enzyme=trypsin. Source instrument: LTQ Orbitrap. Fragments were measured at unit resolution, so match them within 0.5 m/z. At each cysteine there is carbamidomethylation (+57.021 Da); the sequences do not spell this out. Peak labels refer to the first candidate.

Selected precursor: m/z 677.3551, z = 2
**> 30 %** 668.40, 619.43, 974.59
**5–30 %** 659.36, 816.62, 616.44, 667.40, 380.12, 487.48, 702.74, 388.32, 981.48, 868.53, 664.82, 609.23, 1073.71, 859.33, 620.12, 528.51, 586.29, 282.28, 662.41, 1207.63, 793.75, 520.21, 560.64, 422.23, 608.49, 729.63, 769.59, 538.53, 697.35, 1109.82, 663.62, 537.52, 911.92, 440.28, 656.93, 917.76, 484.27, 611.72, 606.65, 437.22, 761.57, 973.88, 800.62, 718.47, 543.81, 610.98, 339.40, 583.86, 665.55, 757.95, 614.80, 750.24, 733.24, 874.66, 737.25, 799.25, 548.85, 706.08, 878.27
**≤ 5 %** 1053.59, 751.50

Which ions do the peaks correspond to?
precursor-H2O++ (668.40), y9 (974.59), y7 (816.62), y5 (616.44), b3 (380.12), y4 (487.48), y3 (388.32), b9-H3PO4 (868.53), y10 (1073.71), y10-H2O++ (528.51), b3-H3PO4 (282.28), b11 (1207.63), b5-H2O (520.21), y6 (729.63), b8-H3PO4 (769.59), b11-H3PO4 (1109.82), y10++ (537.52), b5-H3PO4 (440.28), b4 (437.22), b4-H3PO4 (339.40)

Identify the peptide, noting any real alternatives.
  S[+79.9663]IVGTSLEVIQK (prob. 99%)

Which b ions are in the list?
b3, b4 and b11.

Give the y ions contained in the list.
y3, y4, y5, y6, y7, y9 and y10.

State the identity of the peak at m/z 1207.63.
m/z 1207.63 = b11; the first 11 residues (SIVGTSLEVIQ), charge 1+.

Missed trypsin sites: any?
Zero.